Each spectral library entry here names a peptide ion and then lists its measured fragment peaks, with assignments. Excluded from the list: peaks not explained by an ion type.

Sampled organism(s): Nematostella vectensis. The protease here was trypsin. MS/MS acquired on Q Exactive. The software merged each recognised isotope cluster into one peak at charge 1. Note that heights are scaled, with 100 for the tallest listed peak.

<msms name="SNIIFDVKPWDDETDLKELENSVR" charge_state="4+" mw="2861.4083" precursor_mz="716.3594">
<m_z>202.082 228.170 233.164 261.160 263.103 315.166 362.170 376.187 428.250 475.260 604.304 828.412 846.430 924.936 974.527 1087.614 1303.678 1927.903 1945.910 2074.010 2173.069 2288.109 2435.171 2548.251 2661.334</m_z>
<I>39 3 6 3 4 19 4 13 3 8 5 3 18 4 5 9 4 5 100 14 4 10 43 31 9</I>
<ann>"b2" "int. VK" "int. IF-CO" "int. IF" "int. FD" "b3" "int. FDV" "int. IFD" "b4" "y4" "y5" "y7-H2O" "y7" "y15++" "y8" "y9" "y11" "y16-H2O" "y16" "y17" "y18" "y19" "y20" "y21" "y22"</ann>
</msms>
Chance of being right: 99%

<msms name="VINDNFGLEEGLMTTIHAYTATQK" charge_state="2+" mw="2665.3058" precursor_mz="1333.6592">
<m_z>185.165 230.078 344.119 376.219 491.188 539.243 548.304 556.274 686.317 703.346 711.372 782.402 856.414 919.461 1032.551 1056.020 1133.594 1234.639 1365.688 1478.760 1535.778 1646.806 1664.816 1793.871 1963.998 2225.085 2454.146 2666.314</m_z>
<I>2 2 2 6 2 2 9 2 2 5 8 10 4 24 2 2 8 7 16 2 21 2 9 19 8 15 6 100</I>
<ann>"a2" "int. ND" "int. NDN" "y3" "int. NDNF" "b5-NH3" "y5" "b5" "b6-NH3" "b6" "y6" "y7" "b8-NH3" "y8" "y9" "y19++" "y10" "y11" "y12" "y13" "y14" "y15-H2O" "y15" "y16" "y18" "y20" "y22" "precursor"</ann>
</msms>
Chance of being right: 99%